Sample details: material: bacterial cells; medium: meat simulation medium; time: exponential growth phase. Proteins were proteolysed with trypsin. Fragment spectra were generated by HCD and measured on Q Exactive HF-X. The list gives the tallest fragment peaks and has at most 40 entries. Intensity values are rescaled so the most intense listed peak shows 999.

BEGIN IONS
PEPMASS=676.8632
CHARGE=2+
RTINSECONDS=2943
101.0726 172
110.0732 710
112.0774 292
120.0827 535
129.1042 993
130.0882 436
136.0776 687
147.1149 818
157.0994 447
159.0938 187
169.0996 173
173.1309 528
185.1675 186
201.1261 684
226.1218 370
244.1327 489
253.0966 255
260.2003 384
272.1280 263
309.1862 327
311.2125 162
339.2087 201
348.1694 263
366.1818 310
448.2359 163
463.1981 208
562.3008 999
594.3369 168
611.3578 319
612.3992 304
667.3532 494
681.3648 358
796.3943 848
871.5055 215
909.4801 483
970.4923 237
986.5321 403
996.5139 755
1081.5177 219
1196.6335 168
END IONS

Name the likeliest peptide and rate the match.
GVSLSLN(deam)SGYNIK (high, 99%)

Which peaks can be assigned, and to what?
147.1149 → y1
260.2003 → y2
594.3369 → y5
681.3648 → y6
796.3943 → y7
909.4801 → y8
996.5139 → y9
1196.6335 → y11
157.0994 → b2
244.1327 → b3
130.0882 → y1-NH3
226.1218 → b3-H2O
339.2087 → b4-H2O
129.1042 → a2
173.1309 → int SL-CO
201.1261 → int SL
136.0776 → immonium Y

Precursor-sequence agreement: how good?
Taking 676.8564 as the calculated m/z, the error equals +10.0 ppm.